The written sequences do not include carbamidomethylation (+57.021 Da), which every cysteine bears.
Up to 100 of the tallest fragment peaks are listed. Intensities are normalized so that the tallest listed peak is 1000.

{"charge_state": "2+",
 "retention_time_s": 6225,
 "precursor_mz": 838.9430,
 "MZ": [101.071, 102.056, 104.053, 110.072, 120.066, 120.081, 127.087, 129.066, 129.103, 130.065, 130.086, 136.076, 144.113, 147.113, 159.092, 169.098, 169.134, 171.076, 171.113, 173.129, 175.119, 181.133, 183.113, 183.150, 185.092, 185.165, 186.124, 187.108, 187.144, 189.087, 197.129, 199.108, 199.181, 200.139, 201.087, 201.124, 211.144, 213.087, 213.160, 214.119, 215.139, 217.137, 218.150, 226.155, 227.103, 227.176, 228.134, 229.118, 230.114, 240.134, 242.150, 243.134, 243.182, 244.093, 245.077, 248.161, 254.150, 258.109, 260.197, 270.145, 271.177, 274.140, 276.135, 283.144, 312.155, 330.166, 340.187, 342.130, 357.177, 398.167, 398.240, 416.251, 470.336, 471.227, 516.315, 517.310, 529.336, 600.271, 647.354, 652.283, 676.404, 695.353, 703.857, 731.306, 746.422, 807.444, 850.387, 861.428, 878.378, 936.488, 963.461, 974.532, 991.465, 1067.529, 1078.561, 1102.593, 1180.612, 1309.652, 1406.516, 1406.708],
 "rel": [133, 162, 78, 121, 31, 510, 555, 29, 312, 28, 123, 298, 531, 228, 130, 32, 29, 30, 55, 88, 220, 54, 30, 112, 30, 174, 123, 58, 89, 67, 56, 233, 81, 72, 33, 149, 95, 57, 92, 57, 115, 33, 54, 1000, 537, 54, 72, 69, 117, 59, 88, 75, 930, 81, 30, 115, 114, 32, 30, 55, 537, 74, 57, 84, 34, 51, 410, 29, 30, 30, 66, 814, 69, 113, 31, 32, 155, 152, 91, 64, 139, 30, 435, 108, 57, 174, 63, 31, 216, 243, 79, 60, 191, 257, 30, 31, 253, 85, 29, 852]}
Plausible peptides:
1. K[Carbamyl]VPELMEMFLPATK: 85%
2. [Carbamyl]-KVPELMEMFLPATK: 15%
The peaks do not settle the modification site.
Modifications: carbamylation on K1
Chemical formula: C76H125N17O21S2
Precursor mass error: +2.2 ppm
Cleavages seen: 11 of 13
Source protein: AP-1 complex subunit gamma-1 (AP1G1, O43747)
Position in protein: 167-180
Precursor neutral mass: 1675.871 Da
Peak annotations (top candidate): a2 (243.18), y12 (1406.71), y4 (416.25), PE internal (227.10), b2 (271.18), a1 (144.11), Imm-F (120.08), y12^2+ (703.86), PEL internal (340.19), y1-H2O (129.10), y9 (1067.53), y10 (1180.61), y8 (936.49), PE-CO internal (199.11), y1 (147.11), y7 (807.44), Imm-E (102.06), y5 (529.34), PELME internal (600.27), y6 (676.40), y1-NH3 (130.09), y2 (248.16), EL-CO internal (215.14), b2-NH3 (254.15), PELM internal (471.23), LP-CO internal (183.15), PELMEM internal (731.31), LP internal (211.14), y11 (1309.65), Imm-M (104.05), EL internal (243.13), y4-H2O (398.24), VP internal (197.13), PAT internal (270.15), PA internal (169.10), VP-CO internal (169.13)

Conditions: The biological material was derived from Homo sapiens. Experimental condition: material: bladder tissue; method: LC-MS/MS, Q Exactive HF. Peptides were produced with trypsin as the protease. Tandem mass spectra were obtained by HCD.